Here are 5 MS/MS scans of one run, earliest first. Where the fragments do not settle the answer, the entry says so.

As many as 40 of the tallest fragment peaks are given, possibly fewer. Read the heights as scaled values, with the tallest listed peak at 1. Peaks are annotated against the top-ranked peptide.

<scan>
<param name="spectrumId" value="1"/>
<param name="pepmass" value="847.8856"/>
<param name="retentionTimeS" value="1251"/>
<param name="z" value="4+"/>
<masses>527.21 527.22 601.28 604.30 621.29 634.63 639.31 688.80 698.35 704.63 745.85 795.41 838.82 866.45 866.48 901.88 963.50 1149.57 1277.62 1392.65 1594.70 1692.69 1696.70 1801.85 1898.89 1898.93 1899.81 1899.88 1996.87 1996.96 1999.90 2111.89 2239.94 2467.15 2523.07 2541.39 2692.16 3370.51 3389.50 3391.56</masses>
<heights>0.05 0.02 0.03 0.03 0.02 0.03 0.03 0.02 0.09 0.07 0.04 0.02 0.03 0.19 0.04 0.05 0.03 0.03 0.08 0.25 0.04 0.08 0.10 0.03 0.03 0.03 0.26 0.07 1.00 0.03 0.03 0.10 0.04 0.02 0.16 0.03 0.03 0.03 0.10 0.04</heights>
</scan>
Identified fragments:
mz,ion
527.21,int(PADGAD)
621.29,int(PPPAEE)
688.80,y13^2+
698.35,b7
704.63,y20^3+
795.41,b8
866.45,b9
901.88,y17^2+
963.50,b10
1149.57,b12
1277.62,b14
1392.65,b15
1801.85,y18-H3PO4
1898.89,y19-H3PO4
1899.81,y18
1899.88,y19-H3PO4 13C
1996.87,y19
2111.89,y20
2239.94,y22
2523.07,y25
Possible sequences:
1) ASASRPQPAPADGADPPPAEEPEARPDGEGS[Phospho]PGK - 90%
Backbone bonds with an ion: 10 of 33
Organism: Homo sapiens
Neutral mass: 3387.513 Da

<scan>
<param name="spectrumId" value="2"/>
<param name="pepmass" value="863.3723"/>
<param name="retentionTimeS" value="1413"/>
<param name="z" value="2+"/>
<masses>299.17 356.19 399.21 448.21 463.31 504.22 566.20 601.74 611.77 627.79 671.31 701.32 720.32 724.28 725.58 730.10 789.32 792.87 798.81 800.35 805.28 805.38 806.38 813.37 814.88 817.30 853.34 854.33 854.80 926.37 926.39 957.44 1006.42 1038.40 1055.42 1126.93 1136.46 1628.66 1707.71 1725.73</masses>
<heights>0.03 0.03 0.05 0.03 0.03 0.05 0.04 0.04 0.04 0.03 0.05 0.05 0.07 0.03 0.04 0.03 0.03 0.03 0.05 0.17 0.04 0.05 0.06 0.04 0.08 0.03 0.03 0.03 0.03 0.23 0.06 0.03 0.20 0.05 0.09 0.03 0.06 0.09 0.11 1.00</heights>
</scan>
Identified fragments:
mz,ion
356.19,b5
671.31,b7
724.28,y7-H2O
800.35,b8
926.37,y9
957.44,y10-H3PO4
1038.40,y10-NH3
1055.42,y10
1725.73,parent
Possible sequences:
1) AAAAAWEEPSS[Phospho]GNGTAR - 30%
2) AAAAAWEEPSSGNGT[Phospho]AR - 20%
3) AAAAAWEEPS[Phospho]SGNGTAR - 10%
Neutral mass: 1724.730 Da

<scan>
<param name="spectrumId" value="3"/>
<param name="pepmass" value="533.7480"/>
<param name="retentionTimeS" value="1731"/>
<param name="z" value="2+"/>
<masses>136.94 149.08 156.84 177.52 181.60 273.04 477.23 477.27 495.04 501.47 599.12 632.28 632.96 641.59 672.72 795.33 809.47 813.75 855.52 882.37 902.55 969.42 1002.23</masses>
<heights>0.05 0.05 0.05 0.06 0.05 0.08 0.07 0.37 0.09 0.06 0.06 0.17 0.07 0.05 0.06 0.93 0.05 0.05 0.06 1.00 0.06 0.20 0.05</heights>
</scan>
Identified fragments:
mz,ion
477.27,int(LSYL)
632.28,y4
795.33,y5
882.37,y6
Possible sequences:
1) ALSYLY[Phospho]EK - 90%
Backbone bonds with an ion: 3 of 7
Organism: Homo sapiens
Neutral mass: 1065.481 Da

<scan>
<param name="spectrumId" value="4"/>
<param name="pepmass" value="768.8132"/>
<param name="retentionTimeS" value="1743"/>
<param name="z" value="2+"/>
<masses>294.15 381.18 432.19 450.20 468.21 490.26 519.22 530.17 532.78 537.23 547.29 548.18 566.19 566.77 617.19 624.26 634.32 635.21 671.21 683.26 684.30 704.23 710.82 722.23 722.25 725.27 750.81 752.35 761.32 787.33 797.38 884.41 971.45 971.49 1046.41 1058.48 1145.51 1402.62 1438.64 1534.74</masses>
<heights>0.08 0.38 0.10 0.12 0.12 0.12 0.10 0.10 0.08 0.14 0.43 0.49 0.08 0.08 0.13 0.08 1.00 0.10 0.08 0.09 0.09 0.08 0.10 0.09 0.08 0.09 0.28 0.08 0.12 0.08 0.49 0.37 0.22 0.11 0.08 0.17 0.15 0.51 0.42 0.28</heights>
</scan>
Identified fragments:
mz,ion
294.15,b3-H3PO4
381.18,b4-H3PO4
468.21,b5-H3PO4
490.26,y4
547.29,y5
548.18,b5-H2O
566.19,b5
634.32,y6
635.21,b6-H2O
797.38,y7
884.41,y8
971.45,y9
1058.48,y10
1145.51,y11
Possible sequences:
1) [Gln->pyro-Glu]-QLS[Phospho]SSSSYSGDISR - 95%
Backbone bonds with an ion: 8 of 13
Organism: Homo sapiens
Neutral mass: 1535.612 Da

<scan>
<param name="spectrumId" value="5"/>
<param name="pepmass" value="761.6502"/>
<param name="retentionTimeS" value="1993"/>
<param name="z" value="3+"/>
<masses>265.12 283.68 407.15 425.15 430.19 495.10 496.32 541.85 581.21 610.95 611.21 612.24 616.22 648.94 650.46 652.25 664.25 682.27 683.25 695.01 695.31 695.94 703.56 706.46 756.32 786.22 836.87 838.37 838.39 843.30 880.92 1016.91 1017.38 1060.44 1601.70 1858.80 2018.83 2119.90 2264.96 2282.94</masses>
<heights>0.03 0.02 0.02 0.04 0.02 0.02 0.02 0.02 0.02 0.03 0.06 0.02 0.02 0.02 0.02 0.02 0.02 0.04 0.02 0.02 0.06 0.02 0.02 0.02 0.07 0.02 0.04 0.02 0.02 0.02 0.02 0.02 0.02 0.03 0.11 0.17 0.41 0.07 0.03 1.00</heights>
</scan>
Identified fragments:
mz,ion
265.12,b2
425.15,b3
611.21,b5
695.31,y10^2+
836.87,y13^2+
1060.44,y17^2+
1601.70,y12
1858.80,y15
2018.83,y16
2119.90,y17
2282.94,parent
Possible sequences:
1) YTC[Carbamidomethyl]GEAPDY[Phospho]DRSQWLDVK - 70%
2) YTC[Carbamidomethyl]GEAPDYDRS[Phospho]QWLDVK - 20%
Organism: Homo sapiens
Neutral mass: 2281.929 Da

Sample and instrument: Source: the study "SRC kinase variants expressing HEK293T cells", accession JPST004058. The biological source of the sample is Homo sapiens. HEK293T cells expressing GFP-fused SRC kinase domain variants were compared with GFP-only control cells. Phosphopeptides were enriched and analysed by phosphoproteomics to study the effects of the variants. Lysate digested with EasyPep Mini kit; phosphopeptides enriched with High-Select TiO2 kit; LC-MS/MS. Sample details: strain: HEK293T; material: cell lysate; extract: TiO2 phosphopeptide enrichment. The sample was digested using trypsin.